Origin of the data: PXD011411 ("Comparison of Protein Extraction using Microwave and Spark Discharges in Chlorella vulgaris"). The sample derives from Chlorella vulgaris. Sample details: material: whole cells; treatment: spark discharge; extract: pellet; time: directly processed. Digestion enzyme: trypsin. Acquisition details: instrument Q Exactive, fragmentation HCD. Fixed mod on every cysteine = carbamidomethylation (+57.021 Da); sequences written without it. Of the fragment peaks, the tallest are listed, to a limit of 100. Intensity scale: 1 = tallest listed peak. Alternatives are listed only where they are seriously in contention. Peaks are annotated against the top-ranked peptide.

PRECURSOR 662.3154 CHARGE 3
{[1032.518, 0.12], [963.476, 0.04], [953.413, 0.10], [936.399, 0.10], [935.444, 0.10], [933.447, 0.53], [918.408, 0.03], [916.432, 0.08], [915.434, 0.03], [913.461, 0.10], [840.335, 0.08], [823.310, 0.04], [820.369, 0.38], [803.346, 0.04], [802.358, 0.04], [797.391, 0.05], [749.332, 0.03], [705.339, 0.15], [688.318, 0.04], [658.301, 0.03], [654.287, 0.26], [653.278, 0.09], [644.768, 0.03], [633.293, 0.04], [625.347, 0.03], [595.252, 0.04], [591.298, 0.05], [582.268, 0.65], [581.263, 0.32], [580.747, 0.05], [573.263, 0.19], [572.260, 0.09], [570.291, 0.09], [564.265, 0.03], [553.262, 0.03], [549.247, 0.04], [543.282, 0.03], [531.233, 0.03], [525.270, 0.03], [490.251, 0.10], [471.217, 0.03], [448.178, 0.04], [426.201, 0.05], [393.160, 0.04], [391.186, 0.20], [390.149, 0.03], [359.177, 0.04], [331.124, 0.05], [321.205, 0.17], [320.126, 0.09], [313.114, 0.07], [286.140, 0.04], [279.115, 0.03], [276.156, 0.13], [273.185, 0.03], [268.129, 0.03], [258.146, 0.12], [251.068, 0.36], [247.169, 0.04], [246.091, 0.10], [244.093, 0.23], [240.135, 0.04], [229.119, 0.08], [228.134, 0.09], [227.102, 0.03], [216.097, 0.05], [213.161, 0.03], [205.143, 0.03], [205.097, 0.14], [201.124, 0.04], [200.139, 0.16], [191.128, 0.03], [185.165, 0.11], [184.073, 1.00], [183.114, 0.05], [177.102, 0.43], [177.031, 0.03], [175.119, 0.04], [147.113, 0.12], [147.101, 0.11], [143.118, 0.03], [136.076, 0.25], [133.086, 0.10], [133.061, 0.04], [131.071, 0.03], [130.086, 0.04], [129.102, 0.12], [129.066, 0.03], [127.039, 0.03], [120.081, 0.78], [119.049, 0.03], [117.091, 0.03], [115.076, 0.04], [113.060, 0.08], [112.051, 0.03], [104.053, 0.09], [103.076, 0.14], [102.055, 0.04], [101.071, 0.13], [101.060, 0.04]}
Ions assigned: Imm-Q 101.071; Imm-E 102.055; Imm-M 104.053; Imm-F 120.081; y1-H2O 129.102; y1-NH3 130.086; y1 147.113; a2 177.102; b2 205.097; y2-H2O 258.146; y2 276.156; int DNT-H2O 313.114; b3 320.126; int DNT 331.124; int MNI 359.177; y3 391.186; int FMN 393.160; b4 448.178; y4 490.251; y5 591.298; b5 595.252; y6-NH3 688.318; y6 705.339; y7-H2O 802.358; y7-NH3 803.346; y7 820.369; b7-NH3 823.310; b7 840.335; y8-H2O 915.434; y8-NH3 916.432; y8 933.447; b8-NH3 936.399; b8 953.413; y9 1032.518
Proposed peptide: GFDQFMNIVLDNTVDEK
How sure: high, 99%
Calculated monoisotopic mass: 1983.9248 Da
Protein match: Small nuclear ribonucleoprotein G (D9Q98_003893, A0A9D4TQX2)
Order taken from the database: G1-F2, M6-N7